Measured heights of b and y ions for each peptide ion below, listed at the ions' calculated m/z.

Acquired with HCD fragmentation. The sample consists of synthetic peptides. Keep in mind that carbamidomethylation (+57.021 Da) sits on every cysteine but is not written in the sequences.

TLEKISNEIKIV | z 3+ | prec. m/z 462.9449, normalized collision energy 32
<peaks>
118.086 / 46.2 y1
215.139 / 100.0 b2
231.170 / 76.0 y2
344.182 / 9.8 b3
359.265 / 85.6 y3
472.277 / 5.6 b4
472.349 / 27.0 y4
522.327 / 25.0 y9(2+)
585.361 / 23.0 b5
586.848 / 29.1 y10(2+)
601.392 / 13.4 y5
635.374 / 4.6 b11(2+)
643.390 / 11.2 y11(2+)
672.393 / 12.8 b6
715.435 / 12.2 y6
786.436 / 17.7 b7
802.467 / 40.5 y7
915.551 / 35.0 y8
1043.646 / 7.3 y9
</peaks>

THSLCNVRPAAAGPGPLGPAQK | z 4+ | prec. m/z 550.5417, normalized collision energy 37
<peaks>
147.113 / 40.6 y1
239.114 / 100.0 b2
275.171 / 13.0 y2
326.146 / 20.4 b3
346.208 / 6.3 y3
355.713 / 26.3 y7(2+)
432.751 / 11.0 y9(2+)
443.261 / 29.0 y4
500.283 / 90.1 y5
532.298 / 6.6 y12(2+)
533.267 / 44.6 b9(2+)
568.785 / 20.1 b10(2+)
604.304 / 40.2 b11(2+)
613.367 / 34.1 y6
639.822 / 24.6 b12(2+)
668.333 / 79.4 b13(2+)
710.420 / 31.9 y7
745.370 / 30.7 b15(2+)
767.441 / 38.6 y8
</peaks>

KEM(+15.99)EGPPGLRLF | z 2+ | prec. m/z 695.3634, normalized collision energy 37
<peaks>
166.086 / 8.2 y1
258.145 / 9.2 b2
279.170 / 3.7 y2
351.719 / 1.1 y6(2+)
400.245 / 9.4 y7(2+)
405.180 / 5.0 b3
435.271 / 6.9 y3
534.223 / 2.9 b4
548.355 / 3.2 y4
556.282 / 7.0 b10(2+)
591.244 / 4.6 b5
605.377 / 12.1 y5
612.824 / 2.3 b11(2+)
688.297 / 1.1 b6
702.430 / 38.1 y6
799.482 / 74.3 y7
842.371 / 3.0 b8
856.504 / 100.0 y8
955.455 / 1.1 b9
985.547 / 43.1 y9
1132.582 / 11.6 y10
1261.625 / 9.4 y11
</peaks>

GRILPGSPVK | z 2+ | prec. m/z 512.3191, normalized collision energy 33
<peaks>
147.113 / 55.3 y1
214.130 / 5.3 b2
246.181 / 4.7 y2
269.179 / 1.0 b5(2+)
292.674 / 0.8 y6(2+)
297.690 / 0.8 b6(2+)
327.214 / 6.1 b3
341.206 / 21.0 b7(2+)
343.234 / 32.4 y3
389.732 / 17.3 b8(2+)
430.266 / 4.3 y4
439.266 / 1.8 b9(2+)
440.298 / 21.5 b4
483.808 / 0.6 y9(2+)
487.287 / 2.3 y5
537.351 / 1.3 b5
584.340 / 24.1 y6
594.372 / 10.7 b6
681.404 / 100.0 b7
697.424 / 4.0 y7
778.457 / 1.6 b8
810.508 / 5.2 y8
877.525 / 40.5 b9
</peaks>

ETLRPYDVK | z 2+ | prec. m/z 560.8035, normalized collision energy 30
<peaks>
147.113 / 29.3 y1
246.181 / 70.9 y2
496.282 / 6.7 y8(2+)
500.283 / 5.0 b4
621.324 / 4.9 y5
760.399 / 4.1 b6
875.426 / 100.0 b7
974.494 / 14.5 b8
</peaks>

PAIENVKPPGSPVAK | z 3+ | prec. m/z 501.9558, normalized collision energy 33
<peaks>
147.113 / 70.5 y1
169.097 / 58.1 b2
218.150 / 22.5 y2
282.181 / 15.2 b3
328.192 / 11.6 y7(2+)
376.719 / 39.4 y8(2+)
411.224 / 18.8 b4
414.271 / 12.1 y4
425.245 / 6.1 b8(2+)
525.267 / 27.8 b5
558.325 / 12.0 y6
624.335 / 17.8 b6
655.377 / 43.5 y7
703.904 / 15.7 y14(2+)
752.430 / 100.0 y8
880.525 / 12.6 y9
</peaks>

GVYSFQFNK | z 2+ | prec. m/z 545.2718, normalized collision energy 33
<peaks>
147.113 / 15.7 y1
157.097 / 28.9 b2
261.156 / 26.7 y2
320.160 / 5.3 b3
408.224 / 40.4 y3
536.283 / 22.8 y4
683.351 / 48.8 y5
770.383 / 100.0 y6
933.446 / 76.8 y7
</peaks>

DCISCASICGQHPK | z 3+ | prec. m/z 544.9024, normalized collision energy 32
<peaks>
147.113 / 100.0 y1
244.166 / 59.0 y2
276.065 / 80.2 b2
363.671 / 13.5 y6(2+)
381.224 / 13.5 y3
499.248 / 16.7 y9(2+)
566.305 / 26.9 y5
579.263 / 21.3 y10(2+)
622.779 / 53.8 y11(2+)
679.321 / 43.6 y12(2+)
726.335 / 75.4 y6
839.419 / 30.0 y7
926.451 / 35.9 y8
997.488 / 37.3 y9
</peaks>

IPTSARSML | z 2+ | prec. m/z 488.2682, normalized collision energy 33
<peaks>
132.102 / 14.2 y1
211.144 / 6.8 b2
312.192 / 1.8 b3
422.721 / 4.8 b8(2+)
431.726 / 68.7 y8(2+)
506.276 / 3.0 y4
577.313 / 9.7 y5
664.345 / 59.4 y6
765.392 / 100.0 y7
844.435 / 5.5 b8
862.445 / 54.2 y8
</peaks>

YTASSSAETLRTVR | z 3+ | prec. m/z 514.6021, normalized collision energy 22
<peaks>
175.119 / 0.4 y1
265.118 / 16.7 b2
266.172 / 0.1 y4(2+)
336.155 / 0.7 b3
373.238 / 0.4 y6(2+)
423.187 / 0.8 b4
437.759 / 0.3 y7(2+)
473.277 / 1.1 y8(2+)
510.219 / 0.2 b5
516.793 / 4.5 y9(2+)
560.309 / 9.2 y10(2+)
584.286 / 0.1 b11(2+)
603.826 / 23.7 y11(2+)
639.344 / 100.0 y12(2+)
689.868 / 21.4 y13(2+)
</peaks>

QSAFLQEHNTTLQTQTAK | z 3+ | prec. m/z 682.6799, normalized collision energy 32
<peaks>
147.113 / 46.7 y1
216.098 / 42.9 b2
218.150 / 39.7 y2
287.135 / 24.5 b3
319.198 / 39.1 y3
447.256 / 26.1 y4
548.304 / 67.2 y5
621.826 / 65.1 y11(2+)
676.362 / 63.9 y6
686.347 / 19.8 y12(2+)
750.376 / 23.5 y13(2+)
789.446 / 78.9 y7
806.918 / 100.0 y14(2+)
880.452 / 47.5 y15(2+)
890.494 / 68.1 y8
915.971 / 53.7 y16(2+)
941.448 / 22.6 b8
950.463 / 9.4 b17(2+)
959.487 / 40.9 y17(2+)
991.542 / 57.5 y9
1105.585 / 76.5 y10
1242.644 / 26.7 y11
</peaks>